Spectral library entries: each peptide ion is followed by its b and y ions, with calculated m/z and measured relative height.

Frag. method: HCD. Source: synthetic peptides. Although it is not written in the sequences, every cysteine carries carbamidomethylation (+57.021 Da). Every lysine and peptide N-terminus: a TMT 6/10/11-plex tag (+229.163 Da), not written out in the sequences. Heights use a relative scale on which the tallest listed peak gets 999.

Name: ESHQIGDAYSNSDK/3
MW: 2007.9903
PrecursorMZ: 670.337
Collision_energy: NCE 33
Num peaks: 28
292.156 60 b3++
356.185 969 b4++
359.213 30 b1
376.276 300 y1
412.727 240 b5++
441.238 130 b6++
446.245 50 b2
471.740 10 y6++
491.303 140 y2
498.751 999 b7++
534.270 609 b8++
578.335 230 y3
583.304 340 b3
615.801 70 b9++
659.317 60 b10++
692.378 220 y4
711.362 130 b4
716.339 20 b11++
779.410 420 y5
824.446 50 b5
881.468 10 b6
942.473 140 y6
996.495 60 b7
1013.510 70 y7
1067.532 30 b8
1128.537 30 y8
1185.558 100 y9
1298.643 20 y10

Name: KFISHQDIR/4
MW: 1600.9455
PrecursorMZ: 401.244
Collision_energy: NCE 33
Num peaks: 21
175.119 390 y1
266.148 10 y4++
288.203 999 y2
294.218 110 b1++
334.677 60 y5++
357.895 60 b5+++
367.752 340 b2++
378.193 10 y6++
400.582 120 b6+++
403.230 240 y3
424.294 440 b3++
438.924 170 b7+++
467.810 989 b4++
476.619 40 b8+++
531.289 320 y4
536.339 160 b5++
587.428 10 b1
668.347 50 y5
734.497 10 b2
755.379 40 y6
934.613 20 b4

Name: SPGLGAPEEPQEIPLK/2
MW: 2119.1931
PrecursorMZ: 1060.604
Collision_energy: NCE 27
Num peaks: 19
317.202 340 b1
376.276 230 y1
471.276 40 b3
489.360 10 y2
584.361 150 b4
586.413 999 y3
641.382 90 b5
699.497 120 y4
704.898 30 y10++
712.419 390 b6
828.539 30 y5
902.506 230 y15++
938.514 50 b8
1053.651 170 y7
1067.557 170 b9
1182.693 20 y8
1408.788 70 y10
1421.711 30 b12
1534.795 50 b13

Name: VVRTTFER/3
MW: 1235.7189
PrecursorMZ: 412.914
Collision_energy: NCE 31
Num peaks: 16
175.119 999 y1
226.119 50 y3++
276.642 20 y4++
292.708 210 b3++
304.162 100 y2
327.166 20 y5++
329.239 320 b1
393.755 120 b5++
428.307 150 b2
451.230 320 y3
454.751 110 y7++
467.290 220 b6++
531.811 589 b7++
552.278 290 y4
653.325 260 y5
908.495 40 y7